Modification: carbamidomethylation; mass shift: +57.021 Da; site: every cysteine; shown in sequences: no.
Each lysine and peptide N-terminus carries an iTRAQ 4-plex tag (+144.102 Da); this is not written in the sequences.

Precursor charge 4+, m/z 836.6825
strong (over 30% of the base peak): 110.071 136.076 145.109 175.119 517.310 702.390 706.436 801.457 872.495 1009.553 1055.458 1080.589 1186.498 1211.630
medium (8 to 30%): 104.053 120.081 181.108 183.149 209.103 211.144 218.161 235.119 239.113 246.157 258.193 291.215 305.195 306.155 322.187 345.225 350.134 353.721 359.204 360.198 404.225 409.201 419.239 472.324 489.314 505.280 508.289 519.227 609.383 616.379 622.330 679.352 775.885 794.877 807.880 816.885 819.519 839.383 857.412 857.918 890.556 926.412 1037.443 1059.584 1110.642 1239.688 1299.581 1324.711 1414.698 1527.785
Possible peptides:
1. TTGIVM(ox)DSGDGVTHTVPIYEGYALPHAILR | 0.90
Modified residues: oxidation on M6
Molecular formula: C146[13C]3H235N38[15N]O46S
Calculated mass: 3342.7040 Da
Mass error: -0.9 ppm
Explained intensity: 56%
Bonds covered: 13 of 29
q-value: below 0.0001
Neutral mass: 3342.701 Da
Residues whose order the peaks leave open: T2-G3, M6-T15, V16-Y19, G21-Y22, A27-L29
Assignments: 706.44 y6; 136.08 Y immonium; 110.07 H immonium; 175.12 y1; 517.31 b4; 145.11 whole tag; 235.12 internal PH; 472.32 y4; 246.16 b1; 322.19 internal HAI; 209.10 internal HA; 404.23 b3; 616.38 b5; 890.56 y8; 1110.64 y10; 305.20 y5++; 218.16 a1; 609.38 y5; 183.15 internal PI-CO; 819.52 y7; 353.72 y6++; 489.31 a4; 857.92 b16-H2O++ 13C; 104.05 M immonium; 239.11 internal TH; 350.13 internal YEG; 857.41 b16-H2O++; 807.88 b15-H2O++; 816.89 b15++; 360.20 internal IVM(ox); 1239.69 y11; 211.14 internal PI; 181.11 internal HA-CO; 306.16 internal PHA; 419.24 internal ALPH

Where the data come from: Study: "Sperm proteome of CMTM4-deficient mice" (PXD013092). Organism(s): Mus musculus. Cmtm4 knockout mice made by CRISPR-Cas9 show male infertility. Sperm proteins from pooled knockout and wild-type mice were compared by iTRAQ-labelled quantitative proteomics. Digest: trypsin. The instrument in this experiment was Q Exactive.